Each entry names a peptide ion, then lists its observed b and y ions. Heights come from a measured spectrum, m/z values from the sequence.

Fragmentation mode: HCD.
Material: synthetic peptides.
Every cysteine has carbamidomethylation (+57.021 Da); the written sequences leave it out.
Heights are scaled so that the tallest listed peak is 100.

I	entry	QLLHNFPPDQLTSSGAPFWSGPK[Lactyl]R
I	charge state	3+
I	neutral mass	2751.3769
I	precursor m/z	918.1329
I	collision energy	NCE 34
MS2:
• (175.119 26) (y1)
• (242.150 13) (b2)
• (472.288 5) (y3)
• (523.775 21) (y8(2+))
• (529.309 20) (y4)
• (531.772 3) (b9(2+))
• (616.341 27) (y5)
• (802.421 23) (y6)
• (818.410 3) (b15(2+))
• (949.489 12) (y7)
• (1046.542 100) (y8)
• (1112.545 21) (b20(2+))
• (1117.579 9) (y9)
• (1174.600 38) (y10)
• (1190.595 12) (b10)
• (1261.632 14) (y11)
• (1303.679 7) (b11)
• (1348.664 14) (y12)
• (1449.712 10) (y13)

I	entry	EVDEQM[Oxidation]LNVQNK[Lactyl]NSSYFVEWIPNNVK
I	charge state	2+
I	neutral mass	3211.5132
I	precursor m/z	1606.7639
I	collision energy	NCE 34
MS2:
• (147.113 3) (y1)
• (360.224 8) (y3)
• (474.267 6) (y4)
• (571.320 100) (y5)
• (684.404 12) (y6)
• (870.483 7) (y7)
• (999.526 5) (y8)

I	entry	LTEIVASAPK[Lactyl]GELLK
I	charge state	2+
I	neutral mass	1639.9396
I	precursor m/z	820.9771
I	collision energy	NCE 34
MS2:
• (147.113 29) (y1)
• (215.139 31) (b2)
• (344.182 64) (b3)
• (457.266 16) (b4)
• (559.345 19) (y5)
• (856.514 100) (y7)
• (927.551 27) (y8)
• (1014.583 48) (y9)
• (1085.620 70) (y10)
• (1184.688 46) (y11)

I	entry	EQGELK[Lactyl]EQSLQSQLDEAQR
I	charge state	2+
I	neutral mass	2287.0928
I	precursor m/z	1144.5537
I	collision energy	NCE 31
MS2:
• (175.119 37) (y1)
• (258.108 24) (b2)
• (303.178 30) (y2)
• (315.130 2) (b3)
• (374.215 26) (y3)
• (444.173 16) (b4)
• (503.257 22) (y4)
• (557.257 18) (b5)
• (618.284 14) (y5)
• (731.368 36) (y6)
• (757.373 31) (b6)
• (779.373 16) (b13(2+))
• (859.427 63) (y7)
• (866.429 2) (y14(2+))
• (946.459 62) (y8)
• (987.492 12) (y16(2+))
• (1014.474 8) (b8)
• (1057.498 31) (b18(2+))
• (1074.517 71) (y9)
• (1080.032 12) (y18(2+))
• (1101.506 14) (b9)
• (1187.601 14) (y10)
• (1274.634 100) (y11)
• (1342.649 3) (b11)
• (1402.692 20) (y12)
• (1531.735 17) (y13)
• (1731.851 39) (y14)

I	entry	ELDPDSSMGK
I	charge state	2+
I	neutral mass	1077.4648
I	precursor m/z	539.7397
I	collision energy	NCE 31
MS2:
• (147.113 22) (y1)
• (204.134 22) (y2)
• (243.134 14) (b2)
• (335.175 14) (y3)
• (358.161 6) (b3)
• (361.163 100) (y7(2+))
• (418.676 13) (y8(2+))
• (422.207 12) (y4)
• (455.214 1) (b4)
• (509.239 36) (y5)
• (624.266 26) (y6)
• (721.319 97) (y7)
• (836.345 43) (y8)
• (875.345 1) (b8)
• (932.367 1) (b9)

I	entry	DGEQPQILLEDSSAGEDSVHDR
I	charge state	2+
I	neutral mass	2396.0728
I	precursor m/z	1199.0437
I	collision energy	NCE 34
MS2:
• (175.119 61) (y1)
• (290.146 26) (y2)
• (302.098 46) (b3)
• (613.305 63) (y5)
• (655.268 35) (b6)
• (768.352 32) (b7)
• (914.396 29) (y8)
• (1159.497 100) (y11)
• (1274.524 56) (y12)
• (1403.567 92) (y13)
• (1516.651 90) (y14)
• (1629.735 88) (y15)
• (1742.819 32) (y16)

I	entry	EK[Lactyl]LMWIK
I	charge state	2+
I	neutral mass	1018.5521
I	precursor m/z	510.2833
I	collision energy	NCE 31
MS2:
• (147.113 100) (y1)
• (260.197 52) (y2)
• (330.166 21) (b2)
• (437.231 1) (b6(2+))
• (443.250 10) (b3)
• (445.762 9) (y6(2+))
• (446.276 39) (y3)
• (574.291 4) (b4)
• (577.317 41) (y4)
• (690.401 68) (y5)
• (873.454 1) (b6)
• (890.517 5) (y6)

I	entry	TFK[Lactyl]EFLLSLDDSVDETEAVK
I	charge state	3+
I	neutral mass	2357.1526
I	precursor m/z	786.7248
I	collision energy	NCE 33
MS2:
• (147.113 33) (y1)
• (246.181 10) (y2)
• (249.123 5) (b2)
• (317.218 19) (y3)
• (446.261 9) (y4)
• (449.239 13) (b3)
• (547.309 22) (y5)
• (676.351 25) (y6)
• (725.350 36) (b5)
• (791.378 100) (y7)
• (838.435 30) (b6)
• (890.447 23) (y8)
• (951.519 6) (b7)
• (977.479 29) (y9)
• (1092.505 33) (y10)
• (1207.532 52) (y11)
• (1407.649 9) (y13)

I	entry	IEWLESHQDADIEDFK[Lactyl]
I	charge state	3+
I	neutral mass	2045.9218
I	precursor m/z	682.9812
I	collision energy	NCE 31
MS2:
• (110.071 17) (y1(2+))
• (243.134 100) (b2)
• (429.213 20) (b3)
• (448.219 5) (b7(2+))
• (455.214 1) (y7(2+))
• (542.297 5) (b4)
• (605.280 1) (b10(2+))
• (645.286 25) (y10(2+))
• (688.802 21) (y11(2+))
• (753.323 30) (y12(2+))
• (758.372 1) (b6)
• (809.865 33) (y13(2+))
• (841.371 1) (b14(2+))
• (902.905 47) (y14(2+))
• (909.420 2) (y7)
• (967.426 33) (y15(2+))
• (1023.489 4) (b8)
• (1024.447 17) (y8)
• (1152.505 16) (y9)
• (1289.564 8) (y10)
• (1324.580 1) (b11)
• (1376.596 9) (y11)
• (1505.639 7) (y12)
• (1618.723 1) (y13)

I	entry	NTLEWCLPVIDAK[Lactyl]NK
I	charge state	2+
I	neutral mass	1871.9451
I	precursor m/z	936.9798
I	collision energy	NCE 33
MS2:
• (147.113 8) (y1)
• (216.098 34) (b2)
• (261.156 10) (y2)
• (329.182 21) (b3)
• (458.225 24) (b4)
• (461.272 17) (y3)
• (532.309 26) (y4)
• (644.304 6) (b5)
• (647.336 26) (y5)
• (760.420 17) (y6)
• (859.488 5) (y7)
• (956.541 100) (y8)
• (1069.625 27) (y9)

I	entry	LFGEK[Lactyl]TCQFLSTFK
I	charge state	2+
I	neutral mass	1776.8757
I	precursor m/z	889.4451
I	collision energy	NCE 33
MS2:
• (147.113 63) (y1)
• (261.160 63) (b2)
• (294.181 96) (y2)
• (318.181 44) (b3)
• (395.229 33) (y3)
• (447.224 16) (b4)
• (482.261 100) (y4)
• (595.345 56) (y5)
• (742.413 41) (y6)
• (870.472 22) (y7)

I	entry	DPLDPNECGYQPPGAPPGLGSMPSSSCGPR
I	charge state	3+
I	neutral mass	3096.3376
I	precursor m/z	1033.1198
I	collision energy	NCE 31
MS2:
• (175.119 8) (y1)
• (213.087 1) (b2)
• (326.171 4) (b3)
• (424.190 2) (y8(2+))
• (441.198 4) (b4)
• (489.224 1) (y4)
• (538.251 1) (b5)
• (646.790 1) (y13(2+))
• (663.288 2) (y6)
• (695.316 4) (y14(2+))
• (743.842 100) (y15(2+))
• (750.320 1) (y7)
• (779.361 3) (y16(2+))
• (781.336 2) (b7)
• (847.373 13) (y8)
• (856.398 4) (y18(2+))
• (904.925 39) (y19(2+))
• (941.367 1) (b8)
• (978.413 4) (y9)
• (998.388 5) (b9)
• (1065.445 1) (y10)
• (1122.467 8) (y11)
• (1161.452 7) (b10)
• (1235.551 6) (y12)
• (1289.510 17) (b11)
• (1292.572 3) (y13)
• (1389.625 1) (y14)
• (1486.678 8) (y15)
• (1611.674 4) (b15)
• (1614.736 2) (y17)
• (1711.789 2) (y18)
• (1808.842 1) (y19)